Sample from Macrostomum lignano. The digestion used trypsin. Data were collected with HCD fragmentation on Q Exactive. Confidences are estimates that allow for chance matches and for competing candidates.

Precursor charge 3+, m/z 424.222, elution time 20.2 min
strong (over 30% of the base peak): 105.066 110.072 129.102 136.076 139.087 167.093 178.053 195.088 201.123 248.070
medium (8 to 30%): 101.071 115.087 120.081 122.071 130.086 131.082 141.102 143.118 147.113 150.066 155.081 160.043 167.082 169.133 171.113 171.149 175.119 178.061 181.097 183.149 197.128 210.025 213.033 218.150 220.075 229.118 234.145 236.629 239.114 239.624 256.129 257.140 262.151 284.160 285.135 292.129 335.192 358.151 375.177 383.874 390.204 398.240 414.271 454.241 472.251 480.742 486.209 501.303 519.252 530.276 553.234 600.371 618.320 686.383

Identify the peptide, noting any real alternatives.
GHYQVTIHTSK
Match probability: 0.99

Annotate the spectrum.
y1 +K	147.113
y2 +S	234.145
y3 +T	335.192
y4 +H	472.251
y4^2	236.629
y6 +TI	686.383
b2 +GH	195.088
b3 +Y	358.151
b4 +Q	486.209
y1-H2O	129.102
y1-NH3	130.086
y4-H2O	454.241
y9-NH3^2	530.276
a2	167.093
immonium Q	101.071
immonium H	110.072
immonium Y	136.076

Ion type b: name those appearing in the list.
b2, b3 and b4.

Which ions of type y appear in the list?
y1, y2, y3, y4 and y6.